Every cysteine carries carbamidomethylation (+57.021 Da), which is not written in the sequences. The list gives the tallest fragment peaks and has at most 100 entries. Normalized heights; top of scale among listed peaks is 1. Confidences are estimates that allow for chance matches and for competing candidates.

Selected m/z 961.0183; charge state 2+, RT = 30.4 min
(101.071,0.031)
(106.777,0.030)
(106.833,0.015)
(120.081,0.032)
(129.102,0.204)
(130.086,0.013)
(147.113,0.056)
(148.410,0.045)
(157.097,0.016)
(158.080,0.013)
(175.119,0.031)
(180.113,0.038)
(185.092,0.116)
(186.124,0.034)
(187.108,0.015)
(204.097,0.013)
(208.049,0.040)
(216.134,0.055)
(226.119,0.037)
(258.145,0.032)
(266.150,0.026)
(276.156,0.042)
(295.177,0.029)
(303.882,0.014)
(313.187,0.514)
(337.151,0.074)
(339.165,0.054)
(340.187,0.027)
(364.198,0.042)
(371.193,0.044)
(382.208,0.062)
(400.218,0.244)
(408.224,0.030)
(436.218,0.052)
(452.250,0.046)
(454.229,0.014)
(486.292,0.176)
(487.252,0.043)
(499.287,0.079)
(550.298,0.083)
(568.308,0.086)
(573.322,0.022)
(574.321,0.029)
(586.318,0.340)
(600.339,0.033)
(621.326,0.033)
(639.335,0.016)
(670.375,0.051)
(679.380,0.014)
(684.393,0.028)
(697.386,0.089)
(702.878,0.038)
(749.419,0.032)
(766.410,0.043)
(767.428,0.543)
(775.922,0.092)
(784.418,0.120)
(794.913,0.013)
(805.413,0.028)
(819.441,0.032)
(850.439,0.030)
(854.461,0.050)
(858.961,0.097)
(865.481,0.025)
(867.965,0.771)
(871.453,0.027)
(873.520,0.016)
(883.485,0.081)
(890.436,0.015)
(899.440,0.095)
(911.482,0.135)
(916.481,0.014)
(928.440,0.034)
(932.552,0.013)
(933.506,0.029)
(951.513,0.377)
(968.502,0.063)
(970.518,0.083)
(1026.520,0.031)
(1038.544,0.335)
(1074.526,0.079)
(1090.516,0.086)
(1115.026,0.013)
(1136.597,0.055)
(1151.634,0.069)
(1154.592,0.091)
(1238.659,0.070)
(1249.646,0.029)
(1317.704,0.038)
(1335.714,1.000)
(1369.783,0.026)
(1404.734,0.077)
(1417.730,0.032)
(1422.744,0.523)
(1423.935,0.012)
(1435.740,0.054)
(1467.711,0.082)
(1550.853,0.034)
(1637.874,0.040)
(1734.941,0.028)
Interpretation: VSPSKSPSLSPSPPSPLEK
Estimated probability: 99%
Modified residues: none | Calculated monoisotopic mass: 1920.0204 Da | Mass error: +0.9 ppm | Share of listed intensity explained: 78% | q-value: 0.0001 | Protein match: Microtubule-associated protein 1B (MAP1B, P46821) | Location: 1251-1269 | Protein's organism: Homo sapiens | Neutral mass: 1920.022 Da
Assigned peaks: 1335.71 y13 | 867.97 y17^2+ | 767.43 y7 | 1422.74 y14 | 313.19 PSK internal | 951.51 y9 | 586.32 b6 | 1038.54 y10 | 400.22 SPSK internal | 129.10 y1-H2O | 486.29 y4 | 911.48 y18^2+ | 185.09 SP internal | 858.96 y17-H2O^2+ | 775.92 y15^2+ | 1154.59 b12 | 568.31 b6-H2O | 970.52 b10 | 883.49 b9 | 499.29 b5 | 1404.73 y14-H2O | 1238.66 y12 | 1151.63 y11 | 147.11 y1 | 1136.60 b12-H2O | 216.13 SK internal | 1435.74 b15 | 670.38 y6 | 854.46 y8 | 371.19 b4 | 276.16 y2 | 1637.87 y16 | 1317.70 y13-H2O | 702.88 y14-H2O^2+ | 1550.85 y15 | 621.33 PPSPLE internal | 258.15 y2-H2O | 1417.73 b15-H2O | 749.42 y7-H2O | 819.44 y16^2+ | 295.18 PSK-H2O internal | 933.51 y9-H2O | 340.19 PLE internal | 266.15 b3-H2O | 865.48 b9-H2O | 573.32 y5 | 157.10 SP-CO internal | 187.11 b2 | 130.09 y1-NH3

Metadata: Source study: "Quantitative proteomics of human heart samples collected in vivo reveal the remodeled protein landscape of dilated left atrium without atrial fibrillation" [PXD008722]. Sample source (organism): Homo sapiens. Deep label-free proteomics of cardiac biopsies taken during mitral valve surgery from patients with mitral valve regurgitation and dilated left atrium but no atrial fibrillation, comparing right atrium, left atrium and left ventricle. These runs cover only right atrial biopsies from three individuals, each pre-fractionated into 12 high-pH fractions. Sample conditions: material: right atrium biopsy; clinical group: mitral valve regurgitation; fraction: 2. The digest was prepared with trypsin. Instrument: Q Exactive; fragmentation: HCD.